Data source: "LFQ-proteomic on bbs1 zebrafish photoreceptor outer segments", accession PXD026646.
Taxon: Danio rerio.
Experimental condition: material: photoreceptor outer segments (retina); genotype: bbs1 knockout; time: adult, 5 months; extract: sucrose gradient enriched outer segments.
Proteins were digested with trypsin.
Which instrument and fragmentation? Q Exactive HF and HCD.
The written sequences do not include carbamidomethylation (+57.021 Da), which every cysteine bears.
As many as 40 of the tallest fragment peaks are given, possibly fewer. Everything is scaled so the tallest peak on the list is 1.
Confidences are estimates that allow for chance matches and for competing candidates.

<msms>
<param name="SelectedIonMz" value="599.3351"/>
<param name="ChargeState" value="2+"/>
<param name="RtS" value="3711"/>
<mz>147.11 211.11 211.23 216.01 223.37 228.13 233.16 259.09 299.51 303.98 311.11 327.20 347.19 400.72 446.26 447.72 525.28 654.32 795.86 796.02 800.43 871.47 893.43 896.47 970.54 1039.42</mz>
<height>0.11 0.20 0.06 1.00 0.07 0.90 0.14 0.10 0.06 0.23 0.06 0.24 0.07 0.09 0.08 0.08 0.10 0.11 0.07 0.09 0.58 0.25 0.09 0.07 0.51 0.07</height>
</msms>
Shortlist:
1. VQVAPWAVEAK (confidence 99%)
Elemental formula: C56H88N14O15
Calculated mass: 1196.6554 Da
Backbone bonds with an ion: 5 of 10
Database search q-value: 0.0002
Protein's organism: Danio rerio
Precursor neutral mass: 1196.656 Da
Order not shown by the fragments: V1-Q2, P5-V8, E9-A10
Ions assigned:
147.11 y1
211.11 b2-NH3
228.13 b2
327.20 b3
347.19 y3
400.72 y7++
654.32 int. PWAVEA
800.43 y7
871.47 y8
970.54 y9